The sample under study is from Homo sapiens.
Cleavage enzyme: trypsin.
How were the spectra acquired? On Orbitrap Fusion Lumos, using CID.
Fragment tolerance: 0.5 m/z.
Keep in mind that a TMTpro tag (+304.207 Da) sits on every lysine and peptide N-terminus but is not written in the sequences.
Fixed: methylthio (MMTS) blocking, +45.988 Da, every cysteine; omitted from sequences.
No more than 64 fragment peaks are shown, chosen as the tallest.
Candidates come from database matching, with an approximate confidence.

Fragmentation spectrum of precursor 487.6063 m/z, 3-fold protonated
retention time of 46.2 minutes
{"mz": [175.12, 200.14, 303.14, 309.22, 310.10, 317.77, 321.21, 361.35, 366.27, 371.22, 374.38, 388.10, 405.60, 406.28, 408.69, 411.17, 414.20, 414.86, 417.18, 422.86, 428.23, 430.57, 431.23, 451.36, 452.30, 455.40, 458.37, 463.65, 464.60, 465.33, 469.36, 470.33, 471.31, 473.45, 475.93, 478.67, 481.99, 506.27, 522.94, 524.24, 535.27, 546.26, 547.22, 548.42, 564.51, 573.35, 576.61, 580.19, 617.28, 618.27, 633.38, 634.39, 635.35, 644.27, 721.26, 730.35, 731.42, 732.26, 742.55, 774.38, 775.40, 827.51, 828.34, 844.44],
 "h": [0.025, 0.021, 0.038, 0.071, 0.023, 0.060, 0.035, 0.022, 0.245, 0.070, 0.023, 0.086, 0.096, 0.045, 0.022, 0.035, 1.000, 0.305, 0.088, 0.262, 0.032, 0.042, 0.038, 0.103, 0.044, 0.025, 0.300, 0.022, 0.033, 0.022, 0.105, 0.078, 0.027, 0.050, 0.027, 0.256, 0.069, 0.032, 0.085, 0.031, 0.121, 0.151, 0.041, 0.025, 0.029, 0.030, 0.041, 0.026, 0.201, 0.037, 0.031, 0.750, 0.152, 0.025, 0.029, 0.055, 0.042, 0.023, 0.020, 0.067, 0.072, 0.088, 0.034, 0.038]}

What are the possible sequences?
TEVPLAENQR (secure, 99%)

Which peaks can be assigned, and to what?
175.12: y1+ | 303.14: y2+ | 309.22: y5++ | 406.28: b1+ | 414.20: y7++ | 417.18: y3+ | 422.86: b5++ | 458.37: b6++ | 522.94: b7++ | 535.27: b2+ | 546.26: y4+ | 547.22: y4+ isotope | 617.28: y5+ | 618.27: y5+ isotope | 634.39: b3+ | 635.35: b3+ isotope | 730.35: y6+ | 827.51: y7+ | 828.34: y7+ isotope | 844.44: b5+

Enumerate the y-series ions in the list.
y1, y2, y3, y4, y5, y6 and y7.

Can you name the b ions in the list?
b1, b2, b3, b5, b6 and b7.

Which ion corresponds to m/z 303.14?
That's y2+ at m/z 303.14, in other words the last 2 residues (QR), charge 1+.

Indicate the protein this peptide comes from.
Synaptopodin-2 (SYNPO2, Q9UMS6), residues 138 to 147.